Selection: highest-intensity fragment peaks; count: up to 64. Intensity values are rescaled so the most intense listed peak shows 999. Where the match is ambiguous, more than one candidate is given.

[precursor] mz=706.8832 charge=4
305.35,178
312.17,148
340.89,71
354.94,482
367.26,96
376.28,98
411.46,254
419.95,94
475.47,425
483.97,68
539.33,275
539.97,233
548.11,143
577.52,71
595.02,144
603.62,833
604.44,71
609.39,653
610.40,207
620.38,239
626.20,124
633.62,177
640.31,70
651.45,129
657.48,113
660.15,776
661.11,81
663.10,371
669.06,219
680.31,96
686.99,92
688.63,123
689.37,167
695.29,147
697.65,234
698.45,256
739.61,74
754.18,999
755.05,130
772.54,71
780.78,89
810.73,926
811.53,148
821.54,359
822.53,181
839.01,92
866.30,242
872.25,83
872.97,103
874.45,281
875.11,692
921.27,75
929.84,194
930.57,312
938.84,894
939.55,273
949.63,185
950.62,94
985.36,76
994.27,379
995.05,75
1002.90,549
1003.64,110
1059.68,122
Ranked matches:
1. (tmt)-HLEVLQQQLLQEQAM(ox)LLHDHR, probability 99%
Modifications: a TMT 6/10/11-plex tag on the N-terminus and oxidation on M15 | Chemical formula: C120[13C]4H203N36[15N]O36S | Precursor error: +0.7 ppm | Matched intensity: 61% | Bonds covered: 11 of 20 | Order taken from the database: L2-E3, E12-D19, H20-R21
What each peak is: 305.35 b(3)^2+, 312.17 y(2), 354.94 b(4)^2+, 367.26 b(1), 411.46 b(5)^2+, 475.47 b(6)^2+, 539.33 b(7)^2+, 603.62 b(8)^2+, 609.39 b(3), 610.40 b(3) iso1, 626.20 y(15)^3+, 633.62 y(10)^2+, 660.15 b(9)^2+, 697.65 y(11)^2+, 739.61 y(18)^3+, 754.18 y(12)^2+, 772.54 y(6)-H2O, 780.78 b(11)^2+, 810.73 y(13)^2+, 821.54 b(5), 822.53 b(5) iso1, 874.45 y(14)^2+, 938.84 y(15)^2+, 949.63 b(6), 950.62 b(6) iso1, 1002.90 y(16)^2+

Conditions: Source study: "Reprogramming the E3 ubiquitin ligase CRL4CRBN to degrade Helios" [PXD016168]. Derived from Homo sapiens. Conditions of this sample: run type: fraction series; strain: Jurkat; material: cells; health: T-cell acute lymphoblastic leukemia cell line; time: 4 hours; tmt channels: vehicle (DMSO) x3, ALV1 1 µM, ALV2 1 µM; fraction: 9. The protease used was trypsin. Instrument = Orbitrap Fusion Lumos; fragmentation = CID. The fragment scans are low resolution (about ±0.5 m/z).